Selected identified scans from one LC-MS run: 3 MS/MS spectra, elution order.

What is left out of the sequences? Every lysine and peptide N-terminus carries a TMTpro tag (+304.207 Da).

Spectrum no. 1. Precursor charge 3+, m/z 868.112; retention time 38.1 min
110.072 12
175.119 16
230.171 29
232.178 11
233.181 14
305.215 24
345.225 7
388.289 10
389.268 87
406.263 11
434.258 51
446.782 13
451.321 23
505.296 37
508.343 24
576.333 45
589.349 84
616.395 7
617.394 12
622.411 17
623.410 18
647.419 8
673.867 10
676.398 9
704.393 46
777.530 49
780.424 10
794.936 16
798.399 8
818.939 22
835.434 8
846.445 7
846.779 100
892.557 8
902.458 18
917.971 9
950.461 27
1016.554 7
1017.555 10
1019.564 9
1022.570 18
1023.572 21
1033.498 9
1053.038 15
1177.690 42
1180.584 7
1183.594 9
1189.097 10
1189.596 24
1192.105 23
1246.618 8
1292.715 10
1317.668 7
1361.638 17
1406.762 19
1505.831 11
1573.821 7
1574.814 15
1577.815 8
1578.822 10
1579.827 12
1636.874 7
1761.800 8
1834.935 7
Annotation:
846.779  precursor-CH4SO^3+
389.268  y4^2+
589.349  y8^2+
434.258  b1
777.530  y4
704.393  b4
576.333  b3
1177.690  y8
505.296  b2
950.461  b6
508.343  y2
305.215  tag ion
451.321  y1
1406.762  y10
1361.638  b10-CH4SO
446.782  y5^2+
1505.831  y11
406.263  a1
1292.715  y9
676.398  a4
1033.498  b7-CH4SO
1761.800  b14-CH4SO
1246.618  b9-CH4SO
647.419  y3-NH3
892.557  y5
835.434  b5
1834.935  y14-CH4SO
Peptide call: EAAQMDM(+15.99)VNDGVEDLRGK
Confidence: 95%
Competing matches: none found
Elemental formula: C95[13C]14H182N26[15N]4O38S2; Cleavages seen: 14 of 17; Protein: Glutathione S-transferase P 1 (Gstp1, P19157); Organism: Mus musculus

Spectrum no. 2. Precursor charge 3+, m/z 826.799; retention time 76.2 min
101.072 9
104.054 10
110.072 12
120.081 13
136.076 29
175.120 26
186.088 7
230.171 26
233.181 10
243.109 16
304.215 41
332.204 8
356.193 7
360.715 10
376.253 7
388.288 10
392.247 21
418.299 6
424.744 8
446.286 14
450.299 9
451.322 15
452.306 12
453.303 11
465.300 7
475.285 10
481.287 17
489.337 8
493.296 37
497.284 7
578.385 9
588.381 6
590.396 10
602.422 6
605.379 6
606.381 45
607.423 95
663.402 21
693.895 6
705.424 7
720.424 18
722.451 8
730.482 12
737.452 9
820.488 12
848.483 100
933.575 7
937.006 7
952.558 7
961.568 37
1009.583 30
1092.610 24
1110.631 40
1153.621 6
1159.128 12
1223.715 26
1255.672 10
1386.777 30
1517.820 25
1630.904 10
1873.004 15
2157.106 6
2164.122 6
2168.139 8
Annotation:
848.483  b6
607.423  y2
606.381  b3
304.215  y2^2+
1110.631  y7
493.296  b2
961.568  b7
1009.583  y6
1386.777  y9
136.076  Y immonium
175.120  y1
1223.715  y8
1517.820  y10
1092.610  b8
392.247  b1
663.402  b4
720.424  b5
243.109  internal GGQ
1873.004  y14
820.488  a6
1255.672  b9
1630.904  y11
590.396  y2-NH3
104.054  M immonium
475.285  b2-H2O
578.385  a3
101.072  Q immonium
722.451  y3
186.088  internal GQ
705.424  y3-NH3
937.006  y14^2+
952.558  y5
933.575  a7
356.193  internal IGGQ
465.300  a2
693.895  y9^2+
Peptide call: STIGGQIMYLTGMVDKR
Confidence: 99%
Competing matches: none found
Elemental formula: C96[13C]14H186N24[15N]4O31S2; Cleavages seen: 15 of 16; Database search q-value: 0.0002; Protein: Eukaryotic peptide chain release factor GTP-binding subunit ERF3A (Gspt1, Q8R050); Organism: Mus musculus

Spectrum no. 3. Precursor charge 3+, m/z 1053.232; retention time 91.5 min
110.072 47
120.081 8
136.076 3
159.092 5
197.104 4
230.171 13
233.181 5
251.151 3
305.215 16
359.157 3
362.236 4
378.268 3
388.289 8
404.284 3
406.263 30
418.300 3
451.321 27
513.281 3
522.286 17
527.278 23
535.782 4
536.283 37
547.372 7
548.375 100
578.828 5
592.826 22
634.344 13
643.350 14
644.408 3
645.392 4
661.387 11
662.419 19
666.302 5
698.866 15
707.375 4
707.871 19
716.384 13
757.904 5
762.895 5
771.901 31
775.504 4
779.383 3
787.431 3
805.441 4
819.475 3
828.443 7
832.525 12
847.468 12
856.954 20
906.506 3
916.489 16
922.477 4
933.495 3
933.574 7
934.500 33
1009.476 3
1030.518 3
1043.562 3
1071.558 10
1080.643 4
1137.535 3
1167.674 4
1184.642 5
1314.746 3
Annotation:
548.375  y2
110.072  H immonium
536.283  b7^2+
934.500  b6
771.901  b11^2+
406.263  b1
451.321  y1
527.278  b7-H2O^2+
592.826  b8^2+
856.954  b13^2+
707.871  b10^2+
662.419  y3
916.489  b6-H2O
305.215  tag ion
698.866  b10-H2O^2+
643.350  b9^2+
634.344  b9-H2O^2+
832.525  y5
847.468  b5
661.387  b4
1071.558  b7
120.081  F immonium
933.574  y6
828.443  b12^2+
159.092  W immonium
762.895  b11-H2O^2+
1184.642  b8
666.302  internal PGTWSH
1080.643  y7
1167.674  y8
645.392  y3-NH3
922.477  b14^2+
775.504  y4
644.408  y3-H2O
251.151  internal HI
378.268  a1
819.475  a5
1043.562  a7
906.506  a6
1314.746  y9
1030.518  b16-H2O^2+
359.157  internal TEQ
Peptide call: TPGTWSHITEQIGMFSFTGLNPK
Confidence: 99%
Competing matches: none found
Elemental formula: C132[13C]14H223N31[15N]4O40S; Cleavages seen: 20 of 22; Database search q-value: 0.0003; Protein: Aspartate aminotransferase, cytoplasmic (Got1, P05201); Organism: Mus musculus

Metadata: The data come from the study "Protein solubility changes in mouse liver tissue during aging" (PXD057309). The sample originates from Mus musculus. The sample: run type: fraction series; material: liver; fraction: 22. Proteins were proteolysed with trypsin. Recorded with HCD fragmentation (instrument: Orbitrap Exploris 480).